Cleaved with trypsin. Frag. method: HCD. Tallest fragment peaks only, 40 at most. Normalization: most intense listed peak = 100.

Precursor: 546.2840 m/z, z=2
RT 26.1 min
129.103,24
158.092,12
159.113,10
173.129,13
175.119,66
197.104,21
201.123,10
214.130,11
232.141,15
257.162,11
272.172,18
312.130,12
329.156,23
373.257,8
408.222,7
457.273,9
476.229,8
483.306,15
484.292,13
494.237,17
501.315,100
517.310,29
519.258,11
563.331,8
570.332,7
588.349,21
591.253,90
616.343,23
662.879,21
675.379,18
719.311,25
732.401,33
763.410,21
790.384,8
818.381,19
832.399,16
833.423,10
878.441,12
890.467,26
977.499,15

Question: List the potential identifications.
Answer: GRDFN[Deamidated]QVVR (prob. 99%)

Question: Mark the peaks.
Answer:
158.092 y1-NH3
175.119 y1
197.104 b2-NH3
214.130 b2
257.162 y2-NH3
312.130 b3-NH3
329.156 b3
373.257 y3
476.229 b4
483.306 y4-H2O
484.292 y4-NH3
501.315 y4
591.253 b5
616.343 y5
719.311 b6
763.410 y6
790.384 a7
818.381 b7
878.441 y7